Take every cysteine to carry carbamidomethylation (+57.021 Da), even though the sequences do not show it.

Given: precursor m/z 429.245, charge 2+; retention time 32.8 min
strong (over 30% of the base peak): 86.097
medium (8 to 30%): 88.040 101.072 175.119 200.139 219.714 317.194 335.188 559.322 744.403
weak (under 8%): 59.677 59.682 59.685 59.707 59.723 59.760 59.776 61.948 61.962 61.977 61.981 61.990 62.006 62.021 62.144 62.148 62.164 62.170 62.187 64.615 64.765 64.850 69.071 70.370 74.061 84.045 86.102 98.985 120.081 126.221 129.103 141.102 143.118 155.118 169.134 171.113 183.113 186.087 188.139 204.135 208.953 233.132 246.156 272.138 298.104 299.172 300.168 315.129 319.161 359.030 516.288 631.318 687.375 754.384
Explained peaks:
175.119  y1 +R
246.156  y2 +A
317.194  y3 +A
559.322  y5 +EI
687.375  y6 +Q
744.403  y7 +G
171.113  b2 +IG
299.172  b3 +Q
300.168  y3-NH3
335.188  y6-H2O++
143.118  a2
186.087  int(GQ)
315.129  int(GQE)
84.045  E-H2O immonium
86.097  L/I immonium
101.072  Q immonium
Call: IGQEIAAR, 99%
Elemental formula: C36H64N12O12
Calculated monoisotopic mass: 856.4767 Da
Share of listed intensity explained: 58%
Cleavages seen: 6 of 7
Measured neutral mass: 856.475 Da
Order not shown by the fragments: E4-I5

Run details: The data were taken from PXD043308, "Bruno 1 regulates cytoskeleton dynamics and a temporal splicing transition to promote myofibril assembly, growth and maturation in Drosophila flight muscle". The analysed material came from Drosophila melanogaster. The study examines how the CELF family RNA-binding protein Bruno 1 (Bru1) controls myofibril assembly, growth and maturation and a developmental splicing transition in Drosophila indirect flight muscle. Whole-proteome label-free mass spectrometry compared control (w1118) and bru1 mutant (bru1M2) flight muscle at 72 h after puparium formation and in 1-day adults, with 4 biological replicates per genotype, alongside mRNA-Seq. Sample details: material: flight muscle. The sample was digested using trypsin. Measured on Q Exactive HF (HCD).